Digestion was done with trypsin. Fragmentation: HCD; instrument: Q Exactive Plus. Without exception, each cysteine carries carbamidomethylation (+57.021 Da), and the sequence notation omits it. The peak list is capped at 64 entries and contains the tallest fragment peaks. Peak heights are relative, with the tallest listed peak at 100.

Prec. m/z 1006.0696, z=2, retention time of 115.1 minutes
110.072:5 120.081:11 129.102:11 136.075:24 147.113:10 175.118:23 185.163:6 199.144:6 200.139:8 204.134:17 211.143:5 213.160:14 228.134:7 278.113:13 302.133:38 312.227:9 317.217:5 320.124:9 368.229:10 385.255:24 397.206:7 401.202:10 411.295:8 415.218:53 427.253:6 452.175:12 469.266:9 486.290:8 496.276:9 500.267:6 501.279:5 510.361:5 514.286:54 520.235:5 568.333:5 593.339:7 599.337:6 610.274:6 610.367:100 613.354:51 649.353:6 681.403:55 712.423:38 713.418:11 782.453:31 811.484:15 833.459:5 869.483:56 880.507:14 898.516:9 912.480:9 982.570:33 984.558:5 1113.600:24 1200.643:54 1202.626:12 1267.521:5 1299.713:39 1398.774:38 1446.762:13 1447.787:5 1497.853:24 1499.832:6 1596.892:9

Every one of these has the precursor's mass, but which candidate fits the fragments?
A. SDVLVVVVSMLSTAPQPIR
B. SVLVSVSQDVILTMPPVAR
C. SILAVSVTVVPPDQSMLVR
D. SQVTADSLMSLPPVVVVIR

Option A, SDVLVVVVSMLSTAPQPIR.

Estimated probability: 99%
Peaks accounted for:
175.12 y1
185.16 internal-VL-CO
199.14 internal-VV
211.14 internal-PI
213.16 internal-VL
302.13 b3
312.23 internal-VLV
368.23 y3-NH3
385.26 y3
397.21 b4-H2O
411.30 internal-VLVV
415.22 b4
427.25 internal-DVLV
486.29 a5
496.28 b5-H2O
514.29 b5
593.34 y5-NH3
610.37 y5
613.35 b6
681.40 y6
712.42 b7
782.45 y7
811.48 b8
869.48 y8
880.51 b9-H2O
898.52 b9
982.57 y9
1113.60 y10
1200.64 y11
1299.71 y12
1398.77 y13
1497.85 y14